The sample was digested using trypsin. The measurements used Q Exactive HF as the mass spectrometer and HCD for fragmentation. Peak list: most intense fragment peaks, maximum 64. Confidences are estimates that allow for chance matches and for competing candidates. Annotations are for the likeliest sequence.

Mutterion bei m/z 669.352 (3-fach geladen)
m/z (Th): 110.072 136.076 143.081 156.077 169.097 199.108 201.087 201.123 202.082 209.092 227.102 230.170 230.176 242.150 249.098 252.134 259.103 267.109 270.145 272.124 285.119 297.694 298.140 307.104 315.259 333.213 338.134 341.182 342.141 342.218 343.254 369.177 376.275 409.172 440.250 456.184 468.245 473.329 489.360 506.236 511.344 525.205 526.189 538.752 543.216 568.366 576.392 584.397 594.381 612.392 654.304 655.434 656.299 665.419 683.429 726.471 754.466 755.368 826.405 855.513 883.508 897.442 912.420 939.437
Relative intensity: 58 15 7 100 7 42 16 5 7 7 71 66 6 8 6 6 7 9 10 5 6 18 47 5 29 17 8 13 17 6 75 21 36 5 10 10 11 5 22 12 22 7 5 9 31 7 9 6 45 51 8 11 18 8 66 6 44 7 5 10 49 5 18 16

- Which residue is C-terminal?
  It is histidine (H).

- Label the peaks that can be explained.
  156.08: y1 +H
285.12: y2 +E
342.14: y3 +G
456.18: y4 +N
543.22: y5 +S
656.30: y6 +I
755.37: y7 +V
826.41: y8 +A
897.44: y9 +A
343.25: b1 +[TMT6plex]-L
511.34: b3 +PA
612.39: b4 +T
683.43: b5 +A
754.47: b6 +A
883.51: b7 +E
267.11: y2-18
525.21: y5-18
526.19: y5-17
594.38: b4-18
665.42: b5-18
315.26: a1
584.40: a4
655.43: a5
726.47: a6
855.51: a7
143.08: int AA
169.10: int PA
199.11: int EP-28
201.09: int AE
201.12: int IS
202.08: int SN
209.09: int EP-18
227.10: int EP
242.15: int AAV
252.13: int PAT-18
259.10: int SNG
270.15: int PAT
272.12: int AAE
298.14: int AEP
341.18: int PATA
369.18: int AAEP
468.25: int PEAAV
110.07: imm H
230.17: cleaved tag

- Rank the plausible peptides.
  [TMT6plex]-LPATAAEPEAAVISNGEH
Reliability: 0.99
Could also be: none found

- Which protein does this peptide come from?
  Hydroxymethylglutaryl-CoA synthase, cytoplasmic (HMGCS1, Q01581), residues 503 to 520.

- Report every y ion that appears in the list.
  y1, y2, y3, y4, y5, y6, y7, y8 and y9.